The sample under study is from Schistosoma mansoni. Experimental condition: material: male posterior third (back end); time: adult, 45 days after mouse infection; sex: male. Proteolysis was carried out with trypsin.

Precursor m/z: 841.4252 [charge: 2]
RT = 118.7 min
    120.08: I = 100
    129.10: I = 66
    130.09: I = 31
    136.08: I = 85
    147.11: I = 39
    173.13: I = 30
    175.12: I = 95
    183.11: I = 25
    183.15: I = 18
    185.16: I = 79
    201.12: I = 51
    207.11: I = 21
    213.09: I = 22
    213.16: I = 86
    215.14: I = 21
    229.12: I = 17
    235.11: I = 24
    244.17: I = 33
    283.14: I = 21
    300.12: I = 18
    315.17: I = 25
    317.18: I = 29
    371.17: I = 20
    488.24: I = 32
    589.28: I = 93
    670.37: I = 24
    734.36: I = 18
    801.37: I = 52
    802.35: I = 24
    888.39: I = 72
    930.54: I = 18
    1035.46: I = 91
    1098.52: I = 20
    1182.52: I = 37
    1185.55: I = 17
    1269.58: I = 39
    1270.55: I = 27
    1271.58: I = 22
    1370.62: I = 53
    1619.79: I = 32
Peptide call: LVVTSFFSPDNYHR
Chance of being right: 90%
Alternatives: none in contention
Modified residues: none; Calculated mass: 1680.8260 Da; Mass error: +5.8 ppm; Explained intensity: 66%; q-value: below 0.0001; Source protein: Splicing factor U2AF subunit (C4Q2F6); Position in protein: 505-518; Protein's organism: Schistosoma mansoni; Precursor neutral mass: 1680.836 Da; Order taken from the database: L1-V2, P9-D10, N11-H13
Assignments: Imm-F 120.08, Imm-Y 136.08, int VT-CO 173.13, y1 175.12, int VT-H2O 183.11, a2 185.16, int VT 201.12, int SF-CO 207.11, int PD 213.09, b2 213.16, int SF 235.11, int SPD 300.12, y4 589.28, y6 801.37, y7 888.39, y8 1035.46, y9 1182.52, y10 1269.58, y11 1370.62